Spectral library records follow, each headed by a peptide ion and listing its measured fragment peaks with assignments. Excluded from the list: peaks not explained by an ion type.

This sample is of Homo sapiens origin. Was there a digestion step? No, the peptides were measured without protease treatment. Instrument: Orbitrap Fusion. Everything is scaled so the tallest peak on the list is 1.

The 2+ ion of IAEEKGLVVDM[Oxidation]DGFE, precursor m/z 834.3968
m/z 120.081 (0.507) immonium F
m/z 148.060 (0.103) y1
m/z 185.128 (0.287) b2
m/z 295.129 (0.361) y2
m/z 378.096 (0.133) internal-DM[Oxidation]D
m/z 443.212 (0.138) b4
m/z 477.166 (0.119) internal-VDM[Oxidation]D
m/z 713.415 (0.161) a7
m/z 729.238 (0.145) y6
m/z 741.413 (0.563) b7
m/z 828.314 (0.123) y7
m/z 840.481 (1.000) b8
m/z 939.554 (0.836) b9
m/z 1054.575 (0.168) b10
m/z 1373.657 (0.163) b13
Certainty: 0.99